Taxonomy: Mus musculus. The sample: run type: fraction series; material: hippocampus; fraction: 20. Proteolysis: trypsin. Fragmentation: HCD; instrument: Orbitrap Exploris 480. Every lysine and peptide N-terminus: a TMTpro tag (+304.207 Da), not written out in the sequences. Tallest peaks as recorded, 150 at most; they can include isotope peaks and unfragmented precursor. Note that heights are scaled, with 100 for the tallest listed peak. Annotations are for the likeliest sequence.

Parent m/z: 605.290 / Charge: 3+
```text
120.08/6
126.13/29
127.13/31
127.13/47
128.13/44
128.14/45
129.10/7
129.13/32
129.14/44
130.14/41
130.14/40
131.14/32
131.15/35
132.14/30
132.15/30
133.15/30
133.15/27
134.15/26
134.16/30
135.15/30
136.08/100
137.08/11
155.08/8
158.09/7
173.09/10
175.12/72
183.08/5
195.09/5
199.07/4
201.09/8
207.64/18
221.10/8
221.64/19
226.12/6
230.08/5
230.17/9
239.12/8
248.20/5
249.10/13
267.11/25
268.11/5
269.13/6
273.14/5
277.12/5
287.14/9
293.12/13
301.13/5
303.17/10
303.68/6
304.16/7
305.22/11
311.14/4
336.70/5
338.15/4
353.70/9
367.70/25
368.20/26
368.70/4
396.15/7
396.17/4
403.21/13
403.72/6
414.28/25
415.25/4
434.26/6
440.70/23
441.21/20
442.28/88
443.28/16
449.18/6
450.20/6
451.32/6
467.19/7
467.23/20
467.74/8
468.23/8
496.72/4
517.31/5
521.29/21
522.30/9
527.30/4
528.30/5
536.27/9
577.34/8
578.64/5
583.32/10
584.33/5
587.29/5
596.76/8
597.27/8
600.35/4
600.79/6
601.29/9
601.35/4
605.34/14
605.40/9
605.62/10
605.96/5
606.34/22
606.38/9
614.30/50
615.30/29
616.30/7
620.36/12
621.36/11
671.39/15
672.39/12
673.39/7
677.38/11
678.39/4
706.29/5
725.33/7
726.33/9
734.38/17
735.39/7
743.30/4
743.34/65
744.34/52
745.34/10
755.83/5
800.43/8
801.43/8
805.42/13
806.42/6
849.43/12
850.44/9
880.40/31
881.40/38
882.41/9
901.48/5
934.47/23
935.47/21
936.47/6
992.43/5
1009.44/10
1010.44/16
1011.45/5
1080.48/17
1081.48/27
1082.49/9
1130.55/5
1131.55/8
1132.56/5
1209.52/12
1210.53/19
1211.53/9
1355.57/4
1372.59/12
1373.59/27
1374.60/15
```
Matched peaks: 175.12 (y1), 304.16 (y2), 467.23 (y3), 614.30 (y4), 743.34 (y5), 880.40 (y6), 440.70 (y6²⁺), 1009.44 (y7), 1080.48 (y8), 1209.52 (y9), 1372.59 (y10), 442.28 (b1), 221.64 (b1²⁺), 303.17 (b2²⁺), 734.38 (b3), 367.70 (b3²⁺), 805.42 (b4), 403.21 (b4²⁺), 934.47 (b5), 467.74 (b5²⁺), 536.27 (b6²⁺), 600.79 (b7²⁺), 158.09 (y1-NH3), 287.14 (y2-NH3), 450.20 (y3-NH3), 597.27 (y4-NH3), 725.33 (y5-H2O), 414.28 (a1), 577.34 (a2), 173.09 (internal-EA-CO), 183.08 (internal-EA-H2O), 201.09 (internal-EA), 239.12 (internal-EH-CO), 249.10 (internal-EH-H2O), 267.11 (internal-EH), 277.12 (internal-EF), 293.12 (internal-YE), 311.14 (internal-FY), 338.15 (internal-AEH), 396.15 (internal-EHE), 467.19 (internal-EAEH), 120.08 (imm F), 136.08 (imm Y), 305.22 (tag ion), 126.13 (reporter), 127.13 (reporter), 127.13 (reporter), 128.13 (reporter), 128.14 (reporter), 129.13 (reporter), 129.14 (reporter), 130.14 (reporter), 130.14 (reporter), 131.14 (reporter), 131.15 (reporter), 132.14 (reporter), 132.15 (reporter), 133.15 (reporter), 133.15 (reporter), 134.15 (reporter), 134.16 (reporter), 135.15 (reporter), 137.08 (imm Y+i), 268.11 (internal-EH+i), 303.68 (b2²⁺+i), 403.72 (b4²⁺+i), 441.21 (y6²⁺+i), 443.28 (b1+i), 468.23 (b5²⁺+i), 615.30 (y4+i), 616.30 (y4+2i), 735.39 (b3+i), 744.34 (y5+i), 745.34 (y5+2i), 806.42 (b4+i), 935.47 (b5+i), 936.47 (b5+2i)
Peptide call: HYEAEHEFYER
Reliability: 0.99
Modifications: only the fixed ones; Calculated monoisotopic mass: 1812.8392 Da; Protein match: EPM2A-interacting protein 1 (Epm2aip1, Q8VEH5); Order not fixed by the main ion series: none